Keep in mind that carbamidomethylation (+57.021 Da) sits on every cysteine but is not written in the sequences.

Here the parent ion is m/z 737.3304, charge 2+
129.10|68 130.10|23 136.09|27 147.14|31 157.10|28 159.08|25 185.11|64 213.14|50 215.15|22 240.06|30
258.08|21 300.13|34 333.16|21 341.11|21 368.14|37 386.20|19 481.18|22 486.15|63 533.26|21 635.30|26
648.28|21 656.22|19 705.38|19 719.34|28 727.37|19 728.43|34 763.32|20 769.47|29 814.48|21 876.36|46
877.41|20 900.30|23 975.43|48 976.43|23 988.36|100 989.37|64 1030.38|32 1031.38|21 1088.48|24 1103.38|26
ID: PDSADPTAADAEWK, confident, 99%
Modifications: none; Molecular formula: C63H92N16O25; Precursor mass error: +2.9 ppm; Cleavages seen: 9 of 13; Source protein: Calponin-homology (CH) domain-containing protein (A0A913WYH0); Protein's organism: Exaiptasia diaphana; Precursor neutral mass: 1472.646 Da; Cleavage: one end was not made by the enzyme; Residues whose order the peaks leave open: P1-D2, P6-A8, A11-E12
Marked peaks: {"y9": 988.36, "y1-H2O": 129.10, "y9 13C": 989.37, "a2": 185.11, "b5": 486.15, "b2": 213.14, "b3": 300.13, "prec-H2O^2": 728.43, "y1": 147.14, "y6": 719.34, "y10": 1103.38, "imm(W)": 159.08, "y4": 533.26, "y2": 333.16, "y5": 648.28, "a8": 727.37}

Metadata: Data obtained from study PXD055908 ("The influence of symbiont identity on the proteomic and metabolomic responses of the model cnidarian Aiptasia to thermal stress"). Sample from Exaiptasia diaphana. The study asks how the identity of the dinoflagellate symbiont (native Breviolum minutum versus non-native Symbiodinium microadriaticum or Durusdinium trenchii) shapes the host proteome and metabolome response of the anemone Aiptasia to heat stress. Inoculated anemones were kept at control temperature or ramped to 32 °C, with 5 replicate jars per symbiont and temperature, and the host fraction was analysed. Sample conditions: material: host tissue fraction (symbionts removed). The digestion used trypsin. Data were collected with HCD fragmentation on Orbitrap Fusion Lumos. Fragment tolerance: 0.5 m/z.